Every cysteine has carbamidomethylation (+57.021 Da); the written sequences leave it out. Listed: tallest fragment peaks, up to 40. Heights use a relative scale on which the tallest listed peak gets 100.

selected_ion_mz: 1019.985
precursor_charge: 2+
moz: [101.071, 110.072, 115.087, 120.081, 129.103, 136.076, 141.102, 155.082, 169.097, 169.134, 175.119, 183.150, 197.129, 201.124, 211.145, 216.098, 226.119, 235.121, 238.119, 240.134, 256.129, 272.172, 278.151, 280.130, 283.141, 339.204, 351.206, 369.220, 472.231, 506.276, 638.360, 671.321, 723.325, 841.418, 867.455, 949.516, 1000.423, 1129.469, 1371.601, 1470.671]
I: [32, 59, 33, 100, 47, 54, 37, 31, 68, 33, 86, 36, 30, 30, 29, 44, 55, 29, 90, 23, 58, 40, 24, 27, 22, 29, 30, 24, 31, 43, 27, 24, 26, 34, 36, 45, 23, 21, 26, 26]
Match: EAPASIVELENYGCPFSR - 90%
Molecular formula: C89H135N23O30S | Explained intensity: 39% | Cleavages seen: 7 of 17 | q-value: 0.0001 | Protein: Succinate dehydrogenase [ubiquinone] flavoprotein subunit, mitochondrial (tca-12, A7UWT5) | Taxon: Neurospora crassa | Precursor neutral mass: 2037.955 Da | Order not fixed by the main ion series: E1-I6, E8-L9, N11-Y12, G13-C14, P15-S17
Peak identities: 120.081 imm F, 238.119 internal PAS-H2O, 175.119 y1, 256.129 internal PAS, 136.076 imm Y, 506.276 y4, 280.130 b3-H2O, 723.325 y6, 1371.601 y11, 1470.671 y12, 240.134 internal APA, 1000.423 y8, 1129.469 y9

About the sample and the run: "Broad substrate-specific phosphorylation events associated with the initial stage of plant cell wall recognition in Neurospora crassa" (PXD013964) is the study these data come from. Sample organism: Neurospora crassa. Proteins were cut into peptides with trypsin. Spectra were acquired on Q Exactive.